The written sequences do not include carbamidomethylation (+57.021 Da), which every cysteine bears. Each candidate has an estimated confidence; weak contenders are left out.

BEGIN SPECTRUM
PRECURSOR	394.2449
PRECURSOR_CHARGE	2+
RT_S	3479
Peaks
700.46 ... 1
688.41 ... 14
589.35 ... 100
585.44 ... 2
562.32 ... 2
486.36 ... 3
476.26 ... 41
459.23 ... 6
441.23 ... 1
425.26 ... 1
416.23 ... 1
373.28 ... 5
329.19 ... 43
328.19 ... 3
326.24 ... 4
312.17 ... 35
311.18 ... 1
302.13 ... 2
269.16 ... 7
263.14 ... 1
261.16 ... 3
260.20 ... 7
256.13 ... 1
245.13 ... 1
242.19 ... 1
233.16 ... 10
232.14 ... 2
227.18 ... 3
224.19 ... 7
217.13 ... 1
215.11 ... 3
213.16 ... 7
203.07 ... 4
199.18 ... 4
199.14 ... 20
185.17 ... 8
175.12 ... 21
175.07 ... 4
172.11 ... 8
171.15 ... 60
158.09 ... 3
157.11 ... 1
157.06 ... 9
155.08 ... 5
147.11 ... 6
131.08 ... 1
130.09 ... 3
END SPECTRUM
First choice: VVIFPGR
ID confidence: 0.99
Modified residues: none; Elemental formula: C38H62N10O8; Calculated mass: 786.4752 Da; Matched intensity: 81%; Cleavages seen: 6 of 6; Species: Cajanus cajan; Order taken from the database: none
Assignments: 589.35 = y5, 171.15 = a2, 329.19 = y3, 476.26 = y4, 312.17 = y3-NH3, 175.12 = y1, 199.14 = b2, 688.41 = y6, 233.16 = int IF-CO, 185.17 = int VI-CO, 213.16 = int VI, 459.23 = y4-NH3, 155.08 = int PG, 158.09 = y1-NH3, 215.11 = y2-NH3, 261.16 = int IF, 232.14 = y2, 311.18 = y3-H2O, 157.11 = y1-H2O, 245.13 = int FP, 217.13 = int FP-CO

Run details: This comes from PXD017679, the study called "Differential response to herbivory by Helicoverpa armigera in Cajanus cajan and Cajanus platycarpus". The biological source of the sample is Cajanus cajan. Sample conditions: material: leaf. Peptides were produced with trypsin as the protease. The mass spectrometer was Q Exactive HF.